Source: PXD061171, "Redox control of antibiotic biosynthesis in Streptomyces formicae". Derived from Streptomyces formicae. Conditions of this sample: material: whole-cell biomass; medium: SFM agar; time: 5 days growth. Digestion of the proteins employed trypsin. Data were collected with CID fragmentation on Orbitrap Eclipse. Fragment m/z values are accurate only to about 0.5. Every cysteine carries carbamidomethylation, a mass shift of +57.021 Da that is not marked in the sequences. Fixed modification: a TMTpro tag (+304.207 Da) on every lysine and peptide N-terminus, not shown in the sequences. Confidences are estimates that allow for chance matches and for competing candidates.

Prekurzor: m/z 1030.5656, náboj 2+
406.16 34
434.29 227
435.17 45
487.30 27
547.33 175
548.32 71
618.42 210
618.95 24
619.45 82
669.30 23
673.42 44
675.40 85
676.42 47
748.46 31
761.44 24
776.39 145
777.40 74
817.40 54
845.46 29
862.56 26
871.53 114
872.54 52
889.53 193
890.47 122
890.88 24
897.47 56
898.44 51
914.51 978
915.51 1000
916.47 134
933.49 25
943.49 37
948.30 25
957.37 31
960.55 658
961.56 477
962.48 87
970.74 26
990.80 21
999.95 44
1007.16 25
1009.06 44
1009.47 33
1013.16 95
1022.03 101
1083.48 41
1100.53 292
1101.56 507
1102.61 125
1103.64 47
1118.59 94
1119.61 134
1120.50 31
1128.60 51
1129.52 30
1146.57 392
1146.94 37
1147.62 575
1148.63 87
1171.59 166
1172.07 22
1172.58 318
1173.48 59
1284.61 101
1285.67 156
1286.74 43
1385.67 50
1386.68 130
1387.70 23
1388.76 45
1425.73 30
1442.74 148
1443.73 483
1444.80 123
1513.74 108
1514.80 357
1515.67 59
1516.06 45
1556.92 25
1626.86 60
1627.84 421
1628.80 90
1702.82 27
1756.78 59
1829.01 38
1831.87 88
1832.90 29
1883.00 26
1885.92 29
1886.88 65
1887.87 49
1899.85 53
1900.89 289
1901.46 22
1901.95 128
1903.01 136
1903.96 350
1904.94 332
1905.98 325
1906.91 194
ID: ELAGTLAWPGSWQIAR, 99%
PTMs: only the fixed ones
Calculated monoisotopic mass: 2059.1175 Da
Matched intensity: 39%
Cleavages seen: 12 of 15
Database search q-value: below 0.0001
Source protein: L-2-hydroxyglutarate oxidase (KY5_3857, A0A291QBP2)
Measured neutral mass: 2059.117 Da
Peaks accounted for: 487.30: y4, 673.42: y5 +W, 817.40: y7 +GS, 914.51: y8 +P, 1100.53: y9 +W, 1171.59: y10 +A, 1284.61: y11 +L, 1385.67: y12 +T, 1442.74: y13 +G, 1513.74: y14 +A, 1626.86: y15 +L, 434.29: b1 +E, 547.33: b2 +L, 618.42: b3 +A, 675.40: b4 +G, 776.39: b5 +T, 889.53: b6 +L, 960.55: b7 +A, 1146.57: b8 +W, 1387.70: b11 +PGS, 1885.92: b15, 897.47: y8-NH3, 1083.48: y9-NH3, 1425.73: y13-NH3, 871.53: b6-H2O, 1128.60: b8-H2O, 406.16: a1, 748.46: a5, 435.17: b1 M+1, 548.32: b2 M+1, 676.42: b4 M+1, 777.40: b5 M+1, 890.47: b6 M+1, 961.56: b7 M+1, 1129.52: b8-H2O M+1